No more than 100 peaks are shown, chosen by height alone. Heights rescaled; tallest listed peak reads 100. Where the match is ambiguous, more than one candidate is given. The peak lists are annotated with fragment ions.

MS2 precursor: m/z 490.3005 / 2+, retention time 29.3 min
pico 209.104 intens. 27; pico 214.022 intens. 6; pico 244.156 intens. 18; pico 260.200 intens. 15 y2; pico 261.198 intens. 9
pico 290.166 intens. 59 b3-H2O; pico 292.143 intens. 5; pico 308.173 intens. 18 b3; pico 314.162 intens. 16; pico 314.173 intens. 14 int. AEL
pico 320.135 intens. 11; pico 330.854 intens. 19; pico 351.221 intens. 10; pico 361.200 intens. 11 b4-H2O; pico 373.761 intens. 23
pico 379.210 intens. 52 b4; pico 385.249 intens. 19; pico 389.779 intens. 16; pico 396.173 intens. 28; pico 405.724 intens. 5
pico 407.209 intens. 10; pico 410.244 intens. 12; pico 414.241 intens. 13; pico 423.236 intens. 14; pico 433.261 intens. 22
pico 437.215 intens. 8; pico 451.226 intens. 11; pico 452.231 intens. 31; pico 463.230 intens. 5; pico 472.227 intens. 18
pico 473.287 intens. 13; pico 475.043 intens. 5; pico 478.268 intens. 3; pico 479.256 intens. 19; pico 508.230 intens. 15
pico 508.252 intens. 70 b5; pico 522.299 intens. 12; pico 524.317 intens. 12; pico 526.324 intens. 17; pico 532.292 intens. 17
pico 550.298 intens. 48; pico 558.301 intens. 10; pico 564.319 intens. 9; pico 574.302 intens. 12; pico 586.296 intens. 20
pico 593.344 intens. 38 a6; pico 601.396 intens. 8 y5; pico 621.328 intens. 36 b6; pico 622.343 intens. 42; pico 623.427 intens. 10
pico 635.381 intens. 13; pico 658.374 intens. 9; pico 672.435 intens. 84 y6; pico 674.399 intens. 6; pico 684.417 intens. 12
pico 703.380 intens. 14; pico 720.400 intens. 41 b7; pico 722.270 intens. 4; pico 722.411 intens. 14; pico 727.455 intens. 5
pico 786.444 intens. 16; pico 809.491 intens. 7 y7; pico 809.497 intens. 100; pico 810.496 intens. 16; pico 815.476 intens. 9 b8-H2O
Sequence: GLHAELVLK (confidence 99%)
Matched intensity: 36%
Bonds covered: 6 of 8
Neutral mass: 978.586 Da

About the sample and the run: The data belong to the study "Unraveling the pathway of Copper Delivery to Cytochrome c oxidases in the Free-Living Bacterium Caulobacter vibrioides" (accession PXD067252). The sample was sourced from Caulobacter vibrioides NA1000. Experimental condition: strain: NA1000; material: whole cells. Proteolytic enzyme: trypsin. Source instrument: timsTOF Pro.